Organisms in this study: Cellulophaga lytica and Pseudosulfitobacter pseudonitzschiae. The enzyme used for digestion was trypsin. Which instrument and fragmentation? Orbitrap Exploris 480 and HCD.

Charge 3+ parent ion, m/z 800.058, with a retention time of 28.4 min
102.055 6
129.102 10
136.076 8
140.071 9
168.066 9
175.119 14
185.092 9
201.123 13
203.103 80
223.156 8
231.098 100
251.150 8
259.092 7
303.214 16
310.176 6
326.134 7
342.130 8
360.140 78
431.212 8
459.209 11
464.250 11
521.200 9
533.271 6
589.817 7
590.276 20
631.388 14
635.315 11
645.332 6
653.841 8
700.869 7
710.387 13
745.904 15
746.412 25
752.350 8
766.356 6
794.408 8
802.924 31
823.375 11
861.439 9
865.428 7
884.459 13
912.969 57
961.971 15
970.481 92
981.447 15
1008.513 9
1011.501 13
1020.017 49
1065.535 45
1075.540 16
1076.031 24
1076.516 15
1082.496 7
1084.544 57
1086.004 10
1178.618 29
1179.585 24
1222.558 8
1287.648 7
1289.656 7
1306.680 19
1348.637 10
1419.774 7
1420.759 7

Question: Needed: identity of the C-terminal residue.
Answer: R = arginine.

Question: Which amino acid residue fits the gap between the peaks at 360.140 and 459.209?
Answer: The match is valine (V): gap 99.069, residue mass 99.068.

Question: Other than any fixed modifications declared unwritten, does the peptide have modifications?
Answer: No reportable modification.

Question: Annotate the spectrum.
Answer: 175.119 y1; 303.214 y2; 631.388 y5; 746.412 y6; 861.439 y7; 1008.513 y8; 1065.535 y9; 533.271 y9(2+); 1178.618 y10; 589.817 y10(2+); 1306.680 y11; 653.841 y11(2+); 1419.774 y12; 710.387 y12(2+); 745.904 y13(2+); 802.924 y14(2+); 884.459 y15(2+); 912.969 y16(2+); 970.481 y17(2+); 1020.017 y18(2+); 1084.544 y19(2+); 231.098 b2; 360.140 b3; 459.209 b4; 1289.656 y11-NH3; 645.332 y11-NH3(2+); 794.408 y14-NH3(2+); 961.971 y17-NH3(2+); 1011.501 y18-NH3(2+); 1075.540 y19-H2O(2+); 1076.031 y19-NH3(2+); 342.130 b3-H2O; 203.103 a2; 431.212 a4; 259.092 EE internal; 102.055 Imm-E; 136.076 Imm-Y

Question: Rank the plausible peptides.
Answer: {"TEEVDGYNALQLGFDDKAEKR": "99%"}
Another precursor seems to contribute: VMKDFMIQGGDPTGTGMGNPGYK (3+), giving 310.176 y2; 464.250 y4; 635.315 y6; 752.350 b6; 766.356 y7; 823.375 y8; 865.428 b7; 981.447 y10; 1082.496 y11; 1222.558 b11